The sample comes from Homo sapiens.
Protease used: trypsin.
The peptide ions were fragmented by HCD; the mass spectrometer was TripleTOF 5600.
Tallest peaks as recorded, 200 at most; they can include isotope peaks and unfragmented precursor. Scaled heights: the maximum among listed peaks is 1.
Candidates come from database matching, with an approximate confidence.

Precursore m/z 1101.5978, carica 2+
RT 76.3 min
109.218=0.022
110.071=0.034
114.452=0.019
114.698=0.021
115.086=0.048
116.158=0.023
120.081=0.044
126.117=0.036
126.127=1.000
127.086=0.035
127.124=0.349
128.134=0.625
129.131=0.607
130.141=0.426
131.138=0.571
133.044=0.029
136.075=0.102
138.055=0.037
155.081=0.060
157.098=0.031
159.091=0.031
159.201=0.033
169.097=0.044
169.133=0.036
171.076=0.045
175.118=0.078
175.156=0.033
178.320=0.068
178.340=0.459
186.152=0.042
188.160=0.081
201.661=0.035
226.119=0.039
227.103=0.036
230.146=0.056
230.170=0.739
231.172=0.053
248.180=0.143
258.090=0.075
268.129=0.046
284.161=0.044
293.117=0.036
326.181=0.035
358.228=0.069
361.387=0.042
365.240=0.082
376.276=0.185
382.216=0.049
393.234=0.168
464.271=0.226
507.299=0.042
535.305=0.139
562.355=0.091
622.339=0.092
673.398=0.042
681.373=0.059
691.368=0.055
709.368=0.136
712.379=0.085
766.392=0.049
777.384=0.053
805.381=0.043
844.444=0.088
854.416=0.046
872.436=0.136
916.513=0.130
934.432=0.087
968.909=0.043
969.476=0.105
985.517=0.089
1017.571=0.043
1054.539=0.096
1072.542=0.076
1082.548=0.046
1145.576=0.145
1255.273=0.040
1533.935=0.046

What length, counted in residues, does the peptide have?
15 residues in total.

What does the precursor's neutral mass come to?
The expression (m/z − 1.00728) × 2 evaluates to 2201.181 Da.

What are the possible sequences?
* [TMT6plex]-YAASSYLSLTPEQWK[TMT6plex] (firm, 99%)

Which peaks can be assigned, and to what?
reporter (126.117) | reporter (126.127) | reporter (127.124) | reporter (128.134) | reporter (129.131) | reporter (130.141) | reporter (131.138) | imm. Y (136.075) | imm. W (159.091) | whole tag (230.170) | whole tag iso1 (231.172) | a1 (365.240) | y1 (376.276) | b1 (393.234) | b2 (464.271) | b3 (535.305) | y2 (562.355) | b4 (622.339) | a5 (681.373) | b5-H2O (691.368) | b5 (709.368) | a6 (844.444) | b6-H2O (854.416) | b6 (872.436) | y5 (916.513) | b7 (985.517) | y6 (1017.571) | b8-H2O (1054.539) | b8 (1072.542)

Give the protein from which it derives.
Immunoglobulin lambda-1 light chain (P0DOX8), residues 176 to 190 (not unique: other genes encoding it, 6).